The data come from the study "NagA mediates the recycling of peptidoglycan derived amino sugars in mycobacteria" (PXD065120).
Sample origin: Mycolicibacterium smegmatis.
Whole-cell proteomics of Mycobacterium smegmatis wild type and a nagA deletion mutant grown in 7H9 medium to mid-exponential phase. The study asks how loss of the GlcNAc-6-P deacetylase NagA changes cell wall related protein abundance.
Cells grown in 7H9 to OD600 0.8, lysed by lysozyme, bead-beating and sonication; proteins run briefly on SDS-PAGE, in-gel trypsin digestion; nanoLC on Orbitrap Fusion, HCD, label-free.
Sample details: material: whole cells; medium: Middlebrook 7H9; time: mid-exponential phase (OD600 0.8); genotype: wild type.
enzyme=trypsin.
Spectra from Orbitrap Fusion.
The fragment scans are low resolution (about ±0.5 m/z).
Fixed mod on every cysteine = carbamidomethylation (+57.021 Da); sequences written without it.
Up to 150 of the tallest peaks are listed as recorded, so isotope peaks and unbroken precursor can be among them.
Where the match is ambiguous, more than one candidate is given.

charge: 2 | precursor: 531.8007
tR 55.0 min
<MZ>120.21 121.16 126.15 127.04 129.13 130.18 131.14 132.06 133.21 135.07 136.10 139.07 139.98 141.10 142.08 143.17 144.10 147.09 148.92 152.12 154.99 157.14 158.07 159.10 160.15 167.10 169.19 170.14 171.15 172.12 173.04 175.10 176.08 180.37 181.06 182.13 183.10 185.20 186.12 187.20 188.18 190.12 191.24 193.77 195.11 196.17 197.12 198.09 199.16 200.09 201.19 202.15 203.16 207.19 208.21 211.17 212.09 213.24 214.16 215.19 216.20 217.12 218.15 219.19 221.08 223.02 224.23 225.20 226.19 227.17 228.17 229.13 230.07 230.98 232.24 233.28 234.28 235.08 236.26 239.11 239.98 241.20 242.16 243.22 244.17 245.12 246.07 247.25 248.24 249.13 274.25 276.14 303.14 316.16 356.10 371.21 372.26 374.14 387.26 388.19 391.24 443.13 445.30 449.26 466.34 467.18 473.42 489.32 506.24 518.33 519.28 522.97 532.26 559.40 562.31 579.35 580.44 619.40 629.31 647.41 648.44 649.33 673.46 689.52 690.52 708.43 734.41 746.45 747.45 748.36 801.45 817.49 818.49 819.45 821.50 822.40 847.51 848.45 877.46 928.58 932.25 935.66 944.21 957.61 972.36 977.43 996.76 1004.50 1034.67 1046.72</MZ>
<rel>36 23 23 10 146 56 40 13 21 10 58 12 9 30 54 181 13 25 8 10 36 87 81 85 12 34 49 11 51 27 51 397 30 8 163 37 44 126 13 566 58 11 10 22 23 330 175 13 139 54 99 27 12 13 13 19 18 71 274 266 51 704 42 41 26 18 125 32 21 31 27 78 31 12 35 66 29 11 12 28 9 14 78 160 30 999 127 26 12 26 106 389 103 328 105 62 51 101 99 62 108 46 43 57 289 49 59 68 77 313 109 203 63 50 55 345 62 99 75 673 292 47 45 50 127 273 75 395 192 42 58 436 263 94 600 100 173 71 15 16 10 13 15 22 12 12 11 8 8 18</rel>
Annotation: 175.10 [y1 +R] | 303.14 [y3 +GA] | 579.35 [y5 +LY] | 708.43 [y6 +E] | 821.50 [y7 +L] | 242.16 [b2 +QI] | 817.49 [b7] | 157.14 [y1-H2O] | 229.13 [y2-NH3] | 449.26 [y4-NH3] | 562.31 [y5-NH3] | 224.23 [b2-H2O] | 214.16 [a2] | 466.34 [y4 or b4-H2O] | 522.97 [prec-H2O 2+] | 136.10 [immonium Y] | 818.49 [b7 M+1] | 822.40 [y7 M+1]
Candidate: QILELYGAR 0.99
PTMs: none | Formula: C48H79N13O14 | Calculated mass: 1061.5869 Da | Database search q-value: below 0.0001 | Measured neutral mass: 1061.587 Da | Residues the ladder does not order: Q1-I2, L5-Y6